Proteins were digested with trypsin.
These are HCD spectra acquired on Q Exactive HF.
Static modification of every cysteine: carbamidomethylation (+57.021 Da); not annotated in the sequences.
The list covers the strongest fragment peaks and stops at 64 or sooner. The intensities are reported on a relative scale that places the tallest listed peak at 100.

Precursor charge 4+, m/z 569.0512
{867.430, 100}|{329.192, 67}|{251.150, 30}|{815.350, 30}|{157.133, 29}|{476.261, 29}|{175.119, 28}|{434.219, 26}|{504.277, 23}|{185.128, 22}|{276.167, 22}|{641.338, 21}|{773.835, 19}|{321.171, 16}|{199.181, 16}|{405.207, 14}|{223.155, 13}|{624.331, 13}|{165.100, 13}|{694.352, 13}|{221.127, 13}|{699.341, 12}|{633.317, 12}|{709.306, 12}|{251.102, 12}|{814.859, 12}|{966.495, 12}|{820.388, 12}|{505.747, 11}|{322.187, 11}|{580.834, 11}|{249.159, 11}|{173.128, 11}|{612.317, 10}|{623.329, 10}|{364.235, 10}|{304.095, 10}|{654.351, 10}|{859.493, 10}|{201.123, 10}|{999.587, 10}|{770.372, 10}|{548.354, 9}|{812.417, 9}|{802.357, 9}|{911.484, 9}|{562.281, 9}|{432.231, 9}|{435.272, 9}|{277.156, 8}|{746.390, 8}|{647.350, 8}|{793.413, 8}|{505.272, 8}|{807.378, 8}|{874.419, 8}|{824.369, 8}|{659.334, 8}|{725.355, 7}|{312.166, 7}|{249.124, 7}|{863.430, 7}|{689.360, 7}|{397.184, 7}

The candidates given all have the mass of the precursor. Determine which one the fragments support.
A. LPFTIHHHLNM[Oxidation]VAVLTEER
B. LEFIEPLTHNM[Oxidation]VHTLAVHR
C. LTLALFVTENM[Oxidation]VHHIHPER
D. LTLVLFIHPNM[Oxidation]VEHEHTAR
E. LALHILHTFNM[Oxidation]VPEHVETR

E = LALHILHTFNM[Oxidation]VPEHVETR.

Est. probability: 0.99
Peak assignments: 175.119: y1+, 276.167: y2+, 405.207: y3+, 504.277: y4+, 641.338: y5+, 321.171: y5++, 770.372: y6+, 867.430: y7+, 434.219: y7++, 966.495: y8+, 863.430: y14++, 659.334: y16+++, 185.128: b2+, 435.272: b4+, 548.354: b5+, 580.834: b10++, 654.351: b11++, 623.329: y5-H2O+, 312.166: y5-H2O++, 157.133: a2+, 221.127: internal-TF-CO, 223.155: internal-LH-CO, 249.124: internal-TF, 251.150: internal-LH, 322.187: internal-ALH, 364.235: internal-LHI